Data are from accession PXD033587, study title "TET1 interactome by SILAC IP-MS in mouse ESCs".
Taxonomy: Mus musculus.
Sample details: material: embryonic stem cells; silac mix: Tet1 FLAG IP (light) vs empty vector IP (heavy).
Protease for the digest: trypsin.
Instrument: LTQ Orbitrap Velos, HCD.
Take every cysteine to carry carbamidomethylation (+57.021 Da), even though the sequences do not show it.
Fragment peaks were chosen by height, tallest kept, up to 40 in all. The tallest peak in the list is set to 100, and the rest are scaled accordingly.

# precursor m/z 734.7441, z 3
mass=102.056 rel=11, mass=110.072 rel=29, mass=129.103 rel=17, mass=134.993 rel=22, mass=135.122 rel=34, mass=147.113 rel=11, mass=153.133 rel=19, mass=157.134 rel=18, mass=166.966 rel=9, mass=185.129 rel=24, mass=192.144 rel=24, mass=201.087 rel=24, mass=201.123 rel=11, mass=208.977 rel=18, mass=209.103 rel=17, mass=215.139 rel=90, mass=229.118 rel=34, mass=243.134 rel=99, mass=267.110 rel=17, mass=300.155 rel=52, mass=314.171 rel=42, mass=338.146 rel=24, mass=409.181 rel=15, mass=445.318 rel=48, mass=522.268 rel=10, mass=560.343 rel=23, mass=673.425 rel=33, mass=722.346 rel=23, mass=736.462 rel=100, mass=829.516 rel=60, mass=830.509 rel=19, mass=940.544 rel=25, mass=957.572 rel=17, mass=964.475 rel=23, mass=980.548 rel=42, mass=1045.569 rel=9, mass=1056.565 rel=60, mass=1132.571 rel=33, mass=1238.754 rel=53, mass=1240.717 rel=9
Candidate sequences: {"LEAELAAHEPAIQGVLDTGK[+6.0201]K[+6.0201]": "99%"}
Modifications: a heavy SILAC label on K20 and a heavy SILAC label on K21; Chemical formula: C84[13C]12H160N26O32; Calculated mass: 2201.2095 Da; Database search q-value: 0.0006; Protein: Spectrin alpha chain, non-erythrocytic 1 (Sptan1, P16546)
Assignments:
b2: 243.134
a2: 215.139
y8: 829.516
y12: 1238.754
y4: 445.318
y19(2+): 980.548
b3: 314.171
y1-H2O: 135.122
int(LD): 229.118
y6: 673.425
b11: 1132.571
immonium H: 110.072
y9-NH3: 940.544
int(EA): 201.087
int(GK[+6.0201]): 192.144
int(LA): 185.129
int(AHE): 338.146
y5: 560.343
b9: 964.475
y1: 153.133
int(LA-CO): 157.134
y9: 957.572
int(HE): 267.110
int(AH): 209.103
int(AAHE): 409.181
immonium E: 102.056
int(LD-CO): 201.123
b10-H2O(2+): 522.268